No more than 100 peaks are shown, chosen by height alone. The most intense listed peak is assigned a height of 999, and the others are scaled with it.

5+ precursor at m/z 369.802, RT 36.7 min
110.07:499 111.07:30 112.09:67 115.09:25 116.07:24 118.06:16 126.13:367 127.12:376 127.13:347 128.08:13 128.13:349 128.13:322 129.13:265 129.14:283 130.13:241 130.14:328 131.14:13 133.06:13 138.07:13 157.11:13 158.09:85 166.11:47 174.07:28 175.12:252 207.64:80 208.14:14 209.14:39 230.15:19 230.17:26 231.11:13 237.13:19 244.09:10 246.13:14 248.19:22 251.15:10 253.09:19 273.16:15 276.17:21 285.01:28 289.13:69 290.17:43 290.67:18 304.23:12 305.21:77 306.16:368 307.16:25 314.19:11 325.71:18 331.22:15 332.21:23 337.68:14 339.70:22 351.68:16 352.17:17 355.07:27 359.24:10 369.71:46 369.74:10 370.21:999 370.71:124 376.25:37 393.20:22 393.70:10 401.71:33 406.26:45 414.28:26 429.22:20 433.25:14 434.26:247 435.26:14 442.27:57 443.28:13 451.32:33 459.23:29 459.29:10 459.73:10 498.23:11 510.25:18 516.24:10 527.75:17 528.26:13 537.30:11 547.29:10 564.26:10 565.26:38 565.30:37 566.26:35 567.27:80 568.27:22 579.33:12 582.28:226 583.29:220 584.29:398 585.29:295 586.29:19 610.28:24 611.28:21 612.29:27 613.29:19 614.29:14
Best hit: [TMTpro]-HHVLHDQEVDRR
Match probability: 0.99
Mods: a TMTpro tag on the N-terminus; Calculated mass: 1843.9726 Da; Share of listed intensity explained: 57%; Backbone bonds with an ion: 10 of 11; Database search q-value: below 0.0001; Protein: 2-oxoglutarate dehydrogenase-like, mitochondrial (OGDHL, Q9ULD0); Residues: 674-685; Protein's organism: Homo sapiens; Observed mass: 1843.974 Da; Order not fixed by the main ion series: V9-D10
Fragment assignments: 110.07 [immonium H] | 111.07 [immonium H isotope] | 112.09 [immonium R-NH3] | 126.13 [reporter ion] | 127.12 [reporter ion] | 127.13 [reporter ion] | 128.13 [reporter ion] | 128.13 [reporter ion] | 129.13 [reporter ion] | 129.14 [reporter ion] | 130.13 [reporter ion] | 130.14 [reporter ion] | 131.14 [reporter ion] | 157.11 [y(1)-H2O+] | 158.09 [y(1)-NH3+] | 166.11 [y(2)++] | 175.12 [y(1)+] | 209.14 [int(HV-CO)] | 237.13 [int(HV)] | 244.09 [int(DQ)] | 251.15 [int(LH)] | 253.09 [int(HD)] | 273.16 [y(4)++] | 290.17 [b(2)++] | 290.67 [b(2)++ isotope] | 305.21 [tag ion] | 314.19 [y(2)-NH3+] | 331.22 [y(2)+] | 337.68 [y(5)++] | 339.70 [b(3)++] | 352.17 [y(8)+++] | 393.20 [y(6)-NH3++] | 393.70 [y(6)-NH3++ isotope] | 401.71 [y(6)++] | 414.28 [a(1)+] | 429.22 [y(3)-NH3+] | 442.27 [b(1)+] | 443.28 [b(1)+ isotope] | 459.23 [y(7)++] | 459.73 [y(7)++ isotope] | 527.75 [y(8)++] | 528.26 [y(8)++ isotope] | 579.33 [b(2)+] | 584.29 [y(9)++]

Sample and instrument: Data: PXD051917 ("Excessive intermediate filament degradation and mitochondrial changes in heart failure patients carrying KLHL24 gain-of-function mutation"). Sample origin: Homo sapiens. Enzymatic digestion was performed using trypsin. The peptide ions were fragmented by HCD; the mass spectrometer was Orbitrap Exploris 480.